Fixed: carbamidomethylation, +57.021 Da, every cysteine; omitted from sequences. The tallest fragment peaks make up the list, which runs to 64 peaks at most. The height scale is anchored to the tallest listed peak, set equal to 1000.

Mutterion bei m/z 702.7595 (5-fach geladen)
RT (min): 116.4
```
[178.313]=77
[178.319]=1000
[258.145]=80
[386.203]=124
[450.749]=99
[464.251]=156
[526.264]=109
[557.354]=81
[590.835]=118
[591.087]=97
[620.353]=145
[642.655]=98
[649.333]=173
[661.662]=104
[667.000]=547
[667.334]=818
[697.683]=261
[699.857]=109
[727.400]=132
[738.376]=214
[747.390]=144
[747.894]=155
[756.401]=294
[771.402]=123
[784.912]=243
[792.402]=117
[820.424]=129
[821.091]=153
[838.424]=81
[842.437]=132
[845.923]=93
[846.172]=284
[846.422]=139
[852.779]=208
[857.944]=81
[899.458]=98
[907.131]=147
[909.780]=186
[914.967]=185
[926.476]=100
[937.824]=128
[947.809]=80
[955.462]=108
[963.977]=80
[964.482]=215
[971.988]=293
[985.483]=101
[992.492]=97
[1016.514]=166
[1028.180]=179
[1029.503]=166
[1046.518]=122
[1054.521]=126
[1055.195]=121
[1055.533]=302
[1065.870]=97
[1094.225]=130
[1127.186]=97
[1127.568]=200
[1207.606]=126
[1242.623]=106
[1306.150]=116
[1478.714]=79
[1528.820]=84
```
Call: LAFDRDGYLFVTLGENNDRPTAQDLDKLQGK (99%)
Formula: C154H241N43O51
Precursor mass error: +0.7 ppm
Matched intensity: 58%
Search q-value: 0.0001
Observed mass: 3508.761 Da
Residues the ladder does not order: L1-D4, D6-G7, R19-Q23, D24-D26, Q29-G30
Peak identities: [(667.000, "y18(3+)"), (738.376, "y20(3+)"), (771.402, "y21(3+)"), (820.424, "y22(3+)"), (557.354, "z5"), (450.749, "z8(2+)"), (727.400, "z13(2+)"), (642.655, "z17(3+)"), (661.662, "z18(3+)"), (852.779, "z23(3+)"), (907.131, "z24(3+)"), (964.482, "z26(3+)"), (1016.514, "z27(3+)"), (526.264, "b9(2+)"), (649.333, "b11(2+)"), (699.857, "b12(2+)"), (756.401, "b13(2+)"), (784.912, "b14(2+)"), (464.251, "c4"), (620.353, "c5"), (792.402, "c7"), (955.462, "c8"), (1528.820, "c13"), (857.944, "c15(2+)"), (914.967, "c16(2+)"), (971.988, "c17(2+)"), (1029.503, "c18(2+)"), (1306.150, "c23(2+)"), (985.483, "c26(3+)"), (1028.180, "c27(3+)"), (1065.870, "c28(3+)"), (1127.568, "c30(3+)"), (747.390, "b13-H2O(2+)"), (667.334, "y18(3+) 13C"), (747.894, "b13-H2O(2+) 13C")]

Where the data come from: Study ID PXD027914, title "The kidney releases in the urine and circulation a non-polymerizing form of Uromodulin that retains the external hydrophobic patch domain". Conditions of this sample: organism: Homo sapiens; method: Orbitrap Fusion Lumos, trypsin digest, EThcD. Digestion protease: trypsin. The experiment used EThcD for fragmentation.